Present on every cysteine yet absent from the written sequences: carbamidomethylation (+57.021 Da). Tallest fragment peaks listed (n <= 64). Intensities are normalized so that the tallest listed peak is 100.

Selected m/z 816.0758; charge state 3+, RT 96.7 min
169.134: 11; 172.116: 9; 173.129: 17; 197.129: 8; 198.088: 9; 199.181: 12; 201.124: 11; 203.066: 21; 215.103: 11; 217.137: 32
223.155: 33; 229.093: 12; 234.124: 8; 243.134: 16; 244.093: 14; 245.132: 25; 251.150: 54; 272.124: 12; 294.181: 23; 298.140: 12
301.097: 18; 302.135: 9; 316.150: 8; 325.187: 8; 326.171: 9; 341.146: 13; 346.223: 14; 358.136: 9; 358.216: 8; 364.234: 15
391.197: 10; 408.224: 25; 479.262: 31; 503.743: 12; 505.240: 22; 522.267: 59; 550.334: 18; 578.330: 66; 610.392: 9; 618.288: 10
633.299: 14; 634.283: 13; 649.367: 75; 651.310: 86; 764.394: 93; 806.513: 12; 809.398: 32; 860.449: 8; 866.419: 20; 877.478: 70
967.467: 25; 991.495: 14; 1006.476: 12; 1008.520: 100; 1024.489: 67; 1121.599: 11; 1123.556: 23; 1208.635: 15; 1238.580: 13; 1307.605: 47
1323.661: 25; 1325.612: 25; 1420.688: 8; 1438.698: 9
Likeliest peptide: HILDVACGTGVDSIMLLENNFK
Probability correct: 99%
Could also be: none
Modifications: only the fixed ones | Chemical formula: C106H172N28O34S2 | Precursor error: +1.0 ppm | Intensity explained: 92% | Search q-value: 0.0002 | Residues whose order the peaks leave open: H1-I2, F21-K22
What each peak is: 1008.520: y8; 764.394: y6; 651.310: y5; 649.367: b6; 877.478: y7; 1024.489: b10; 578.330: b5; 522.267: y4; 251.150: b2; 1307.605: b13-H2O; 223.155: a2; 809.398: b7; 217.137: internal IM-CO; 479.262: b4; 967.467: b9; 408.224: y3; 1325.612: b13; 1323.661: y11; 245.132: internal IM; 1123.556: b11; 294.181: y2; 505.240: y4-NH3; 203.066: internal DS; 866.419: b8; 550.334: a5; 173.129: internal SI-CO; 243.134: internal LE; 364.234: b3; 1208.635: y10; 991.495: y8-NH3; 346.223: b3-H2O; 633.299: y5-H2O; 244.093: internal EN; 1238.580: b12; 634.283: y5-NH3; 229.093: internal NN; 1006.476: b10-H2O; 298.140: internal DSI-H2O; 503.743: b10-H2O(2+); 272.124: internal GVD; 215.103: internal DV; 1121.599: y9; 201.124: internal SI; 391.197: y3-NH3; 1438.698: b14; 358.136: internal ENN; 302.135: internal VDS; 860.449: y7-NH3; 1420.688: b14-H2O; 316.150: internal DSI; 358.216: internal IML; 325.187: b6(2+)

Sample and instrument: Proteins were proteolysed with trypsin. Source instrument: Q Exactive.